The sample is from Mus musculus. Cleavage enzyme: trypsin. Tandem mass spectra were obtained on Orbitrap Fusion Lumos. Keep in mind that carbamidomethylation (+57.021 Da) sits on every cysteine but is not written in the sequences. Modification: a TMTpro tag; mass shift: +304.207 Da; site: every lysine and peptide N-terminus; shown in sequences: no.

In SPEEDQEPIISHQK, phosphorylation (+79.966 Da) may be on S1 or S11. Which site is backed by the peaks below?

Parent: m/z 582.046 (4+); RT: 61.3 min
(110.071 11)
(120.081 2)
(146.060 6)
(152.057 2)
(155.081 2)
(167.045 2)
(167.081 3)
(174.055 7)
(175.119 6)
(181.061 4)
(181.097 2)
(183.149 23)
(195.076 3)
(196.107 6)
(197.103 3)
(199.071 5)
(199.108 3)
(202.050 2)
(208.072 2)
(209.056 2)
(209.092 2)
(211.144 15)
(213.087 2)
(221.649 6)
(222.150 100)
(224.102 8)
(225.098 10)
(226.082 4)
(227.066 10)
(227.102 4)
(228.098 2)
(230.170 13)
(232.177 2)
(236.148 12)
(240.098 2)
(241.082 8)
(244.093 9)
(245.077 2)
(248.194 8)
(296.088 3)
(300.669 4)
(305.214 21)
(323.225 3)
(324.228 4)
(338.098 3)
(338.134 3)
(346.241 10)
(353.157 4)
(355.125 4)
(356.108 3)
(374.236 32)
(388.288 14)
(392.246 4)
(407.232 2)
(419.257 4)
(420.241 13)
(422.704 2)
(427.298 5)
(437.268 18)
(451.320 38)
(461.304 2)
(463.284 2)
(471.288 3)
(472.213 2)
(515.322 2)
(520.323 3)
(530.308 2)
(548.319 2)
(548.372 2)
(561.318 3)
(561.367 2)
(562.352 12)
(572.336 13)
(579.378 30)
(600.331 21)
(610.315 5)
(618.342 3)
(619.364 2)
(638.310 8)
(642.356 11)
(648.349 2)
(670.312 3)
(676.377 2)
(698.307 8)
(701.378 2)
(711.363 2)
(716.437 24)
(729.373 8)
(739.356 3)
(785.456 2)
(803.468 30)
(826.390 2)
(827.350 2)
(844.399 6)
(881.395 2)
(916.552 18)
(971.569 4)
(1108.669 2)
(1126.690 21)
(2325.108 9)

S[+79.9663]PEEDQEPIISHQK, modified at S1. y4 at 803.468, y5 at 916.552 and y7 at 1126.690: consistent with S1, not with S11.

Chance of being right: 0.99
Ions assigned: 110.071 H immonium, 305.214 intact tag, 324.228 internal PII, 353.157 internal SHQ, 451.320 y1, 471.288 b2-H3PO4, 472.213 b1, 515.322 y6 2+, 548.319 internal PIISH, 561.367 y2-H2O, 562.352 y2-NH3, 579.378 y2, 600.331 b3-H3PO4, 619.364 y8-H2O 2+, 670.312 a3, 676.377 internal PIISHQ, 698.307 b3, 716.437 y3, 729.373 b4-H3PO4, 785.456 y4-H2O, 803.468 y4, 827.350 b4, 844.399 b5-H3PO4, 916.552 y5, 1108.669 y7-H2O, 1126.690 y7